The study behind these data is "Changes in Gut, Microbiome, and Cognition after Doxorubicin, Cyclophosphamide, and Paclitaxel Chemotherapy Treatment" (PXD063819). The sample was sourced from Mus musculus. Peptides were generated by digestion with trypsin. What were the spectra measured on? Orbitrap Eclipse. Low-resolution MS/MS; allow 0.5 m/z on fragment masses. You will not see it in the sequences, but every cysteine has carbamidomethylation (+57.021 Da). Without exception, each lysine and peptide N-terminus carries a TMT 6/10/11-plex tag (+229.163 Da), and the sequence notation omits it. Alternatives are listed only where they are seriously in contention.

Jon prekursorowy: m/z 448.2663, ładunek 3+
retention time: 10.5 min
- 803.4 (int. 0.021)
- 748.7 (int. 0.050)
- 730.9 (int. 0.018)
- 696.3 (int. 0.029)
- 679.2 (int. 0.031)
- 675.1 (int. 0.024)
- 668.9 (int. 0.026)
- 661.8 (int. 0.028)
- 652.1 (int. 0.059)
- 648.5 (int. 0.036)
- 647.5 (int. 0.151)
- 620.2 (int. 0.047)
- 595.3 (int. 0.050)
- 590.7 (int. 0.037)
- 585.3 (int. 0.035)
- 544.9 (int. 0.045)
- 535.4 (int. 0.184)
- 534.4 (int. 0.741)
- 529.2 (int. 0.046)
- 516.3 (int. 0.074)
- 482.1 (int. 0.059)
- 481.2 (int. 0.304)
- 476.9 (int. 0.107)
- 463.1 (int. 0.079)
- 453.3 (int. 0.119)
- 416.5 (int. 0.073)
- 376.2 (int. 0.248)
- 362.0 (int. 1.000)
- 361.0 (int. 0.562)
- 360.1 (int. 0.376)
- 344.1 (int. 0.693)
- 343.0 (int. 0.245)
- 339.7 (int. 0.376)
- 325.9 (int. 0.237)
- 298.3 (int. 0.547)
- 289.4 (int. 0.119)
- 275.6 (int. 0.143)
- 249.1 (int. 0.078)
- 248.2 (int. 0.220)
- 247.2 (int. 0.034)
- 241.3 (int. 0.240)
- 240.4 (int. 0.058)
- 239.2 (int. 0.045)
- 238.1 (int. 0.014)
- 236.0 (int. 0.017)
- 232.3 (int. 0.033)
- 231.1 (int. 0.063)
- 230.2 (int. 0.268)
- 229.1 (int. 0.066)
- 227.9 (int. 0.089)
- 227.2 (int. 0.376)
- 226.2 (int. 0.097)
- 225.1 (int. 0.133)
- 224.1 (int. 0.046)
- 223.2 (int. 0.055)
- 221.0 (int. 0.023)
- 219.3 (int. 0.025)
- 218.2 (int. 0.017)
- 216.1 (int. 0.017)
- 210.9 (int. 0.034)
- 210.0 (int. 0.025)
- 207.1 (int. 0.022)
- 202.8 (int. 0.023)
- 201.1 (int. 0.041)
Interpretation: NHNTIGTK (prob. 0.99)
Modifications: only the fixed ones | Calculated monoisotopic mass: 1341.7770 Da | Error: +0.0 ppm | Explained intensity: 42% | Cleavages seen: 6 of 7 | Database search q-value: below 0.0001 | Protein's organism: Mus musculus | Precursor neutral mass: 1341.777 Da | Order not shown by the fragments: G6-T7
Peak identities: 534.4 [y3] | 344.1 [b1] | 298.3 [b3++] | 339.7 [b4-H2O++] | 481.2 [b2] | 376.2 [y1] | 241.3 [b2++] | 535.4 [y3 isotope] | 647.5 [y4] | 453.3 [a2] | 516.3 [y3-H2O] | 482.1 [b2 isotope] | 595.3 [b3] | 648.5 [y4 isotope] | 696.3 [b4]